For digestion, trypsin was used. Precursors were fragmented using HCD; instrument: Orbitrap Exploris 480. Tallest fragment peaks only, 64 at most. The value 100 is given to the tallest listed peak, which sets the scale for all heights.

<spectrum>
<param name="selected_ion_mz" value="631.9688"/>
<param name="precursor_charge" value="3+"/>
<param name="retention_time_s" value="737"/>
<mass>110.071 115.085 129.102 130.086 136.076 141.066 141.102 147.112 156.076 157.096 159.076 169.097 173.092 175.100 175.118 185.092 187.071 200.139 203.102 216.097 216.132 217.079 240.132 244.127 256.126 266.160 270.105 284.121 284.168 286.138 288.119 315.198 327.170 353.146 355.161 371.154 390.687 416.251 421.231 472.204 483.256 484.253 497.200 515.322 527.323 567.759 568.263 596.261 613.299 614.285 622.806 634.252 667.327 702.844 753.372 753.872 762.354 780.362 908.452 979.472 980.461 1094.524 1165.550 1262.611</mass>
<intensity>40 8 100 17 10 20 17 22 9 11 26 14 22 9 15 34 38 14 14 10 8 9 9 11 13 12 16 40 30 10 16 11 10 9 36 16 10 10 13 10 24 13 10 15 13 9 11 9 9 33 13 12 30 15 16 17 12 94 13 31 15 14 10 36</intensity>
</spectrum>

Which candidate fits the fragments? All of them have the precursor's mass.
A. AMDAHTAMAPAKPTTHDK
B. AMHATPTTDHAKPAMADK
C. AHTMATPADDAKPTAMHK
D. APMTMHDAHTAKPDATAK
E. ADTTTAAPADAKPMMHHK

Candidate E, ADTTTAAPADAKPMMHHK.

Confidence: high
Peak labels:
m/z 110.07: immonium H
m/z 129.10: y1-H2O
m/z 130.09: y1-NH3
m/z 141.10: AP-CO internal
m/z 147.11: y1
m/z 159.08: a2
m/z 169.10: AP internal
m/z 173.09: TA internal
m/z 185.09: TT-H2O internal
m/z 187.07: b2
m/z 200.14: AK internal
m/z 203.10: TT internal
m/z 240.13: AAP internal
m/z 244.13: TAA internal
m/z 266.16: y2-H2O
m/z 270.11: b3-H2O
m/z 284.17: y2
m/z 288.12: b3
m/z 355.16: APAD internal
m/z 371.15: b4-H2O
m/z 390.69: y6++
m/z 421.23: y3
m/z 472.20: b5-H2O
m/z 483.26: PADAK internal
m/z 497.20: PMMH internal
m/z 614.29: b7-H2O
m/z 622.81: y11-H2O++
m/z 667.33: y12++
m/z 702.84: y13++
m/z 753.37: y14++
m/z 753.87: y14++ iso1
m/z 780.36: y6
m/z 908.45: y7
m/z 1094.52: y9
m/z 1165.55: y10
m/z 1262.61: y11